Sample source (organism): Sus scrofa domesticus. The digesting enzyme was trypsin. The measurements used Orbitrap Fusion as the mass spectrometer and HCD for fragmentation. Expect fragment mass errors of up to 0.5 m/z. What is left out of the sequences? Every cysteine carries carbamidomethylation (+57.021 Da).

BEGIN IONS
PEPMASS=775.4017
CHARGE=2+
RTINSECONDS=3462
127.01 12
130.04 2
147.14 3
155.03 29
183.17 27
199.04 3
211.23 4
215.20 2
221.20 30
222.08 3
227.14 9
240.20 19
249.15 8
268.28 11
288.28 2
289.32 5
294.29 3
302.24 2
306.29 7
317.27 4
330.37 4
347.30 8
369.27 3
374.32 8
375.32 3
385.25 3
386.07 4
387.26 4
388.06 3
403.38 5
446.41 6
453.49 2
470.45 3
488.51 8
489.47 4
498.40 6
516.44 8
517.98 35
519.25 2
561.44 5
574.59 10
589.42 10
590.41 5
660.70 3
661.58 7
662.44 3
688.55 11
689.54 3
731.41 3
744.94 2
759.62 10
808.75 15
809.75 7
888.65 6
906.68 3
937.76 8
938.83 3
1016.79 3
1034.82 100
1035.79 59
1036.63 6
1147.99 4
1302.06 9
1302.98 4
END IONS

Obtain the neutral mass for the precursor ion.
1548.789 Da, calculated as (m/z − 1.00728) × 2.

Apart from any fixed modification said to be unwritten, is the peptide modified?
Nope.

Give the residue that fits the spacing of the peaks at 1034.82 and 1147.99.
It works out to 113.17, which fits leucine or isoleucine (L/I) (residue mass 113.08).

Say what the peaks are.
| m/z | ion |
|---|---|
| 147.14 | y(1) |
| 221.20 | a(2) |
| 249.15 | b(2) |
| 288.28 | b(3)-18 |
| 306.29 | b(3) |
| 330.37 | y(3)-17 |
| 347.30 | y(3) |
| 403.38 | b(4) |
| 446.41 | y(4) |
| 488.51 | a(5) |
| 498.40 | b(5)-18 |
| 516.44 | b(5) |
| 517.98 | y(10)^2+ |
| 574.59 | y(6) |
| 661.58 | y(7) |
| 662.44 | y(7) M+1 |
| 808.75 | y(8) |
| 809.75 | y(8) M+1 |
| 937.76 | y(9) |
| 938.83 | y(9) M+1 |
| 1034.82 | y(10) |
| 1035.79 | y(10) M+1 |
| 1147.99 | y(11) |
| 1302.06 | y(13) |
| 1302.98 | y(13) M+1 |

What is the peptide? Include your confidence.
TFGPIPEFSGAVAEK, 99%